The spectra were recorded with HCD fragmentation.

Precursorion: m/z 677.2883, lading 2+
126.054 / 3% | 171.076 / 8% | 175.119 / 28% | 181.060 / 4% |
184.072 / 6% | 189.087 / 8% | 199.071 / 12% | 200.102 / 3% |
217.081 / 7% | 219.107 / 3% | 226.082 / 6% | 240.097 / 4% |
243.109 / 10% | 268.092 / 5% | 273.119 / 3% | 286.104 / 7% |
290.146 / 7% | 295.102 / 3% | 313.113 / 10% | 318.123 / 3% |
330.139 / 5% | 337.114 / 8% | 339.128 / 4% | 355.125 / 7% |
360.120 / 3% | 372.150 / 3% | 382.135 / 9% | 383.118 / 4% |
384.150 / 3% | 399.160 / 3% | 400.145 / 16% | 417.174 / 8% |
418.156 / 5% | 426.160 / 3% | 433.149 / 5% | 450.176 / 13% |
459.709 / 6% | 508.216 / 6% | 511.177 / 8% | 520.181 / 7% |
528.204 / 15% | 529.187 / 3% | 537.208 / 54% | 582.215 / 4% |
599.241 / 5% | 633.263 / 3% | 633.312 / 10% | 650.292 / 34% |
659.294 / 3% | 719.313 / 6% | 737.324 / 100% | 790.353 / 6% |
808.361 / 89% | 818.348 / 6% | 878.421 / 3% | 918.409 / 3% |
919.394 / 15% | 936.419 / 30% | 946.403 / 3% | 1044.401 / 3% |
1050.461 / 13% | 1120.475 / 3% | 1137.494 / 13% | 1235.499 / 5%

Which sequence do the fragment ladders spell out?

Precursor: m/z 677.2883; charge: 2+; neutral mass: 1352.562 Da.

y ladder from the C-terminus, baseline water + proton = 19.018:
y1 175.119: +156.101 = R
y2 290.146: +115.027 = D
y3 450.176: +160.030 = C(+57.02)
y4 537.208: +87.032 = S
y5 650.292: +113.084 = L/I
y6 737.324: +87.032 = S
y7 808.361: +71.037 = A
y8 936.419: +128.058 = Q
y9 1050.461: +114.042 = N
y10 1137.494: +87.033 = S
Whole peptide (MH+) minus the last y ion: 216.08 = maybe D + T, or E + S; order not shown

b ions, from the N-terminus, starting at a proton (1.007):
b2 217.081: +216.074 = maybe D + T, or E + S; order not shown
b4 418.156: +201.075 = maybe N + S; order not shown

Result: {216.074}SNQASLSC[Carbamidomethyl]DR, incomplete where a mass is shown. L is written for L/I.

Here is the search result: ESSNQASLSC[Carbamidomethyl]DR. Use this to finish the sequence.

216.074: ES, 216.075 by calculation
Calculated mass 1352.563 Da; observed 1352.562 Da.

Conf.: secure
Annotation:
* 175.119 = y1+
* 189.087 = a2+
* 199.071 = b2-H2O+
* 200.102 = QA internal
* 217.081 = b2+
* 243.109 = NQ internal
* 273.119 = y2-NH3+
* 286.104 = b3-H2O+
* 290.146 = y2+
* 330.139 = SNQ internal
* 400.145 = b4-H2O+
* 417.174 = SSNQ internal
* 418.156 = b4+
* 433.149 = y3-NH3+
* 450.176 = y3+
* 459.709 = y8-H2O++
* 520.181 = y4-NH3+
* 528.204 = b5-H2O+
* 529.187 = b5-NH3+
* 537.208 = y4+
* 599.241 = b6-H2O+
* 633.263 = y5-NH3+
* 650.292 = y5+
* 719.313 = y6-H2O+
* 737.324 = y6+
* 790.353 = y7-H2O+
* 808.361 = y7+
* 918.409 = y8-H2O+
* 919.394 = y8-NH3+
* 936.419 = y8+
* 1050.461 = y9+
* 1120.475 = y10-NH3+
* 1137.494 = y10+